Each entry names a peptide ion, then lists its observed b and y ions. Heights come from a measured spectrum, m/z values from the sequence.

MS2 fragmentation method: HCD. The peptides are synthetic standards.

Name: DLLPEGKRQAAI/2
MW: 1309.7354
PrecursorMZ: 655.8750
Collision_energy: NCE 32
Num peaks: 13
229.118 49 b(2)
342.202 7 b(3)
372.230 2 y(7)²⁺
436.751 2 y(8)²⁺
485.277 100 y(9)²⁺
541.819 21 y(10)²⁺
558.336 3 y(5)
598.362 4 y(11)²⁺
686.431 1 y(6)
743.452 11 y(7)
872.495 6 y(8)
969.548 76 y(9)
1082.632 3 y(10)

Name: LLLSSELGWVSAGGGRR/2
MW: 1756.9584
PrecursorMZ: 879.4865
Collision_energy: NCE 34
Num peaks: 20
175.119 61 y(1)
227.175 100 b(2)
340.259 15 b(3)
473.254 6 y(9)²⁺
501.765 12 y(10)²⁺
502.284 15 y(5)
558.307 30 y(11)²⁺
573.322 7 y(6)
660.354 15 y(7)
666.344 6 y(13)²⁺
709.860 17 y(14)²⁺
759.422 10 y(8)
766.402 35 y(15)²⁺
813.472 6 b(8)
822.944 27 y(16)²⁺
945.501 8 y(9)
1002.523 26 y(10)
1115.607 9 y(11)
1418.714 11 y(14)
1583.854 8 b(16)

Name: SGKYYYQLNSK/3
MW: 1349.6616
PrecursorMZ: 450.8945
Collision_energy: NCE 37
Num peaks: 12
137.081 25 b(3)²⁺
145.061 8 b(2)
147.113 38 y(1)
234.145 96 y(2)
273.156 29 b(3)
348.188 79 y(3)
436.219 100 b(4)
461.272 75 y(4)
589.330 25 y(5)
599.282 75 b(5)
752.394 12 y(6)
762.346 12 b(6)

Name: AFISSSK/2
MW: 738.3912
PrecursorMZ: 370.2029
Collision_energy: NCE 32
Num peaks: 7
147.113 65 y(1)
219.113 27 b(2)
234.145 50 y(2)
321.177 44 y(3)
408.209 100 y(4)
521.293 80 y(5)
668.361 13 y(6)

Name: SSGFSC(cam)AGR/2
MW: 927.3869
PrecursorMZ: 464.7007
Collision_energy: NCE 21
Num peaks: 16
175.071 45 b(2)
175.119 1 y(1)
232.093 13 b(3)
232.140 8 y(2)
275.624 4 y(5)²⁺
303.178 10 y(3)
349.158 9 y(6)²⁺
377.669 18 y(7)²⁺
379.161 15 b(4)
421.185 19 y(8)²⁺
463.208 26 y(4)
466.193 5 b(5)
550.240 100 y(5)
697.309 22 y(6)
754.330 89 y(7)
841.362 4 y(8)

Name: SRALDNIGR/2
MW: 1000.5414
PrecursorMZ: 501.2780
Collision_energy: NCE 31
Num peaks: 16
175.119 31 y(1)
232.140 9 y(2)
244.140 14 b(2)
315.178 4 b(3)
329.169 2 b(6)²⁺
345.224 6 y(3)
428.262 6 b(4)
457.762 5 y(8)²⁺
459.267 100 y(4)
543.289 90 b(5)
574.294 25 y(5)
657.331 32 b(6)
687.378 20 y(6)
758.416 55 y(7)
770.416 16 b(7)
827.437 21 b(8)

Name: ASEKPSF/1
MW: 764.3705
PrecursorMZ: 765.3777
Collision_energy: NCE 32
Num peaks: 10
159.076 14 b(2)
166.086 3 y(1)
253.118 16 y(2)
288.119 17 b(3)
350.171 100 y(3)
416.214 24 b(4)
478.266 39 y(4)
513.267 18 b(5)
600.299 9 b(6)
607.309 5 y(5)

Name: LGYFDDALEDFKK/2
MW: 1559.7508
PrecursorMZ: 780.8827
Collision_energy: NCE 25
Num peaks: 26
147.113 33 y(1)
171.113 10 b(2)
275.208 20 y(2)
334.176 62 b(3)
422.276 36 y(3)
481.245 14 b(4)
537.303 34 y(4)
596.271 19 b(5)
614.298 40 y(10)²⁺
666.346 32 y(5)
695.830 100 y(11)²⁺
711.298 15 b(6)
724.341 70 y(12)²⁺
779.430 32 y(6)
782.336 17 b(7)
850.467 45 y(7)
895.420 5 b(8)
965.494 56 y(8)
1024.462 10 b(9)
1080.521 92 y(9)
1139.489 11 b(10)
1227.589 78 y(10)
1286.558 6 b(11)
1390.652 11 y(11)
1414.652 8 b(12)
1447.674 13 y(12)

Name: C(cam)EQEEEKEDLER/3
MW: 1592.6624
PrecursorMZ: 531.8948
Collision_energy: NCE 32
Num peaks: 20
175.119 36 y(1)
290.081 44 b(2)
304.162 17 y(2)
395.209 30 y(6)²⁺
417.246 50 y(3)
418.139 19 b(3)
459.730 23 y(7)²⁺
524.251 17 y(8)²⁺
532.273 56 y(4)
547.182 10 b(4)
588.773 44 y(9)²⁺
652.802 49 y(10)²⁺
661.315 100 y(5)
676.224 6 b(5)
717.323 33 y(11)²⁺
789.410 26 y(6)
805.267 3 b(6)
918.453 11 y(7)
1047.495 11 y(8)
1176.538 4 y(9)

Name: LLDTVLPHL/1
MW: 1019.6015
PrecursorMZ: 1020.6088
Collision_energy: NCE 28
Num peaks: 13
227.175 1 b(2)
269.161 14 y(2)
342.202 2 b(3)
366.214 100 y(3)
443.250 5 b(4)
479.298 14 y(4)
542.318 13 b(5)
655.403 6 b(6)
679.414 5 y(6)
752.455 1 b(7)
794.441 2 y(7)
889.514 7 b(8)
907.525 2 y(8)

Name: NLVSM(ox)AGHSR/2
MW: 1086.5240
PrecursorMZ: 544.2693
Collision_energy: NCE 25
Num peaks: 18
175.119 3 y(1)
228.134 53 b(2)
262.151 9 y(2)
327.203 43 b(3)
381.172 6 y(7)²⁺
399.210 5 y(3)
414.235 4 b(4)
430.706 45 y(8)²⁺
456.231 13 y(4)
487.248 12 y(9)²⁺
527.268 16 y(5)
561.270 2 b(5)
632.307 3 b(6)
674.304 9 y(6)
761.336 100 y(7)
826.388 7 b(8)
860.404 67 y(8)
913.420 3 b(9)